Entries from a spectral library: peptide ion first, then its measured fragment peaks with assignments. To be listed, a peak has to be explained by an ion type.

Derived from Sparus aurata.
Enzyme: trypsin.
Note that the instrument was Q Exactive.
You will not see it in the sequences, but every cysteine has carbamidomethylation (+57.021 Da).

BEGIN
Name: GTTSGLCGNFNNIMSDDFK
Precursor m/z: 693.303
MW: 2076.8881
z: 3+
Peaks
147.112 [16] y(1),
159.076 [9] b(2),
171.112 [6] int. GL,
229.092 [6] int. NN,
242.112 [12] b(3)-H2O,
262.117 [6] int. NF,
294.180 [44] y(2),
318.092 [13] int. SDD,
329.144 [7] b(4)-H2O,
332.101 [11] int. CGN,
409.206 [13] y(3),
449.131 [10] int. MSDD,
499.249 [10] b(6)-H2O,
524.233 [10] y(4),
611.264 [45] y(5),
742.304 [100] y(6),
855.387 [20] y(7),
969.429 [14] y(8),
1066.444 [7] y(9)-NH3,
1083.472 [7] y(9)
END
Posterior probability: 0.99

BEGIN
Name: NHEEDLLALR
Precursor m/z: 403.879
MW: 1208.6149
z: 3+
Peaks
84.044 [9] E-H2O immonium,
86.096 [100] L/I immonium,
87.055 [4] a(1),
88.039 [4] D immonium,
102.055 [9] E immonium,
110.071 [9] H immonium,
112.087 [3] R-NH3 immonium,
158.091 [3] y(1)-NH3,
175.118 [21] y(1),
252.107 [6] b(2),
271.175 [3] y(2)-NH3,
288.201 [7] y(2),
359.238 [22] y(3),
472.321 [11] y(4),
608.190 [3] b(5)-NH3,
625.217 [12] b(5),
738.300 [5] b(6)
END
Posterior probability: 0.99